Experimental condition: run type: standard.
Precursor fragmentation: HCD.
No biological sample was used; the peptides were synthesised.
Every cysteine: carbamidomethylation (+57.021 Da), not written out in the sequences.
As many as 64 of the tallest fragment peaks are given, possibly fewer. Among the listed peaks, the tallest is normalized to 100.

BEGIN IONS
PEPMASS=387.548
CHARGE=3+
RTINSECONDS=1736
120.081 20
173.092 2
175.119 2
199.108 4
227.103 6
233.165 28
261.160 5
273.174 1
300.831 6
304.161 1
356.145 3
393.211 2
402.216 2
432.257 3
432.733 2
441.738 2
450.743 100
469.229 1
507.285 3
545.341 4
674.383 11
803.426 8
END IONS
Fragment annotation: 175.12 -> y1, 304.16 -> y2, 432.26 -> y3, 545.34 -> y4, 273.17 -> y4++, 674.38 -> y5, 803.43 -> y6, 402.22 -> y6++, 450.74 -> y7++, 300.83 -> y7+++, 507.29 -> y8++, 261.16 -> b2, 393.21 -> y6-H2O++, 441.74 -> y7-H2O++, 233.17 -> a2, 199.11 -> internal PE-CO, 227.10 -> internal PE, 356.15 -> internal PEE, 469.23 -> internal LPEE, 120.08 -> Imm-F
Possible sequences:
1) FLPEELKER, probability 99%
Modifications: none; Share of listed intensity explained: 98%